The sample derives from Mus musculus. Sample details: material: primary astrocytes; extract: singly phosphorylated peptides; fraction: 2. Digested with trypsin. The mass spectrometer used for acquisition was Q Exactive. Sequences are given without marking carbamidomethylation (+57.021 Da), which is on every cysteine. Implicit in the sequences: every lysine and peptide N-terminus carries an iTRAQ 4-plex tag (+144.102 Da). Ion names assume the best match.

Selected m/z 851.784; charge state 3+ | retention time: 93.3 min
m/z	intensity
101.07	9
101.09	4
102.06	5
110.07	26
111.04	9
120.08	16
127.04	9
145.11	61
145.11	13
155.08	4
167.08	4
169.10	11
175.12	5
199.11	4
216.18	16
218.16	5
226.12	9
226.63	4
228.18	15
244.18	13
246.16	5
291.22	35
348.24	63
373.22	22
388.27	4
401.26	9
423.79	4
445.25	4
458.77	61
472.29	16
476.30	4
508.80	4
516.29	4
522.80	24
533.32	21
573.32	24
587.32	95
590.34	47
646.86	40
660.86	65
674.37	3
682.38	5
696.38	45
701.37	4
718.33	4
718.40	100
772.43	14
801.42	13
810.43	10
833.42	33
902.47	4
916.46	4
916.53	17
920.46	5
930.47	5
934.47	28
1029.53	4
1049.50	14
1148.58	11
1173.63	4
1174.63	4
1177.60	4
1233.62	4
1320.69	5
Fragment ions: 291.22 (y1 +K), 348.24 (y2 +G), 476.30 (y3 +Q), 533.32 (y4 +G), 590.34 (y5 +G), 718.40 (y7 +GA), 833.42 (y8 +N[Deamidated]), 934.47 (y9 +T), 1049.50 (y10 +D), 1233.62 (y12 +AI), 244.18 (b1 +V), 373.22 (b2 +E), 472.29 (b3 +V), 401.26 (b5^2 +GK), 916.53 (b6 +D), 458.77 (b6^2), 522.80 (b7^2 +Q), 1173.63 (b8 +E), 587.32 (b8^2), 660.86 (b9^2 +F), 696.38 (b10^2 +A), 810.43 (b12^2 +ID), 516.29 (y4-NH3), 701.37 (y7-NH3), 916.46 (y9-H2O), 801.42 (b12-H2O^2), 216.18 (a1), 445.25 (GKD internal), 101.07 (imm. Q), 102.06 (imm. E), 120.08 (imm. F), 145.11 (cleaved tag), 1174.63 (b8 iso1)
Top hit: VEVGKDQEFAIDTN[Deamidated]GAGGQGK (confidence 0.99)
Mods: deamidation on N14; Calculated monoisotopic mass: 2552.3084 Da; Intensity explained: 77%; Cleavages seen: 18 of 20; Order taken from the database: G4-K5, G15-A16